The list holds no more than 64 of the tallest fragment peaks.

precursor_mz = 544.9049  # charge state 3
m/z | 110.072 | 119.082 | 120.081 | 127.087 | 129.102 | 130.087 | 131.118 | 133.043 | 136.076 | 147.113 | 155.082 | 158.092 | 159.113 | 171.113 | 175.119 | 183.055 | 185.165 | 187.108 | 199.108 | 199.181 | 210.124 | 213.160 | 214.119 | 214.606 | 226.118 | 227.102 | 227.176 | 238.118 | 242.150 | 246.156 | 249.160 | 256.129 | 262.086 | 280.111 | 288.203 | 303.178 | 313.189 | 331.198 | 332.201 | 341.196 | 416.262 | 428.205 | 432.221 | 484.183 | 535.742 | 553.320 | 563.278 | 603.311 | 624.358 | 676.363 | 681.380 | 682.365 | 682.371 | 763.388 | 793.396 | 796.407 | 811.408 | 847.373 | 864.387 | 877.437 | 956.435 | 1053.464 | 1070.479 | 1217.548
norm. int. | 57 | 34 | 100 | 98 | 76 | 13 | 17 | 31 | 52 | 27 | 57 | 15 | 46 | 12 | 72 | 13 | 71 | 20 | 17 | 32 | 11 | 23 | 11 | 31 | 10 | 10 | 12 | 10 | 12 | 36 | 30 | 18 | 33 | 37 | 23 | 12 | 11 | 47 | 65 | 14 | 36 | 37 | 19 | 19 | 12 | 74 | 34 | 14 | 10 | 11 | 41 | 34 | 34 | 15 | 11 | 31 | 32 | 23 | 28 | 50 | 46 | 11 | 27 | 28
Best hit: GPTC(cam)FNC(cam)DGAHQLR (prob. 0.99)
PTMs: carbamidomethylation on C4 and carbamidomethylation on C7 | Chemical formula: C66H101N23O22S2 | Mass error: -0.3 ppm | Matched intensity: 40% | Cleavages seen: 12 of 13 | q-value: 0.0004 | Order taken from the database: G1-P2
Ion assignments: Imm-H = 110.072, Imm-F = 120.081, a2 = 127.087, Imm-C(cam) = 133.043, b2 = 155.082, y1-NH3 = 158.092, y1 = 175.119, b3-H2O = 238.118, b3 = 256.129, y2 = 288.203, y6++ = 341.196, y3 = 416.262, y9++ = 535.742, y4 = 553.320, y5 = 624.358, y6 = 681.380, y7 = 796.407, y8 = 956.435, y9 = 1070.479, y10 = 1217.548

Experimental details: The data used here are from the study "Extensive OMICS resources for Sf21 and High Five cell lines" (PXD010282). Species listed for the study: Spodoptera frugiperda and Trichoplusia ni. Sample details: strain: Sf21; material: cells; extract: tryptic peptides, high pH reversed-phase prefractionated; method: MaxQuant Andromeda peak list, HCD FTMS. The proteins underwent trypsin digestion. Fragments with a clear isotope pattern were recalculated as singly charged ions.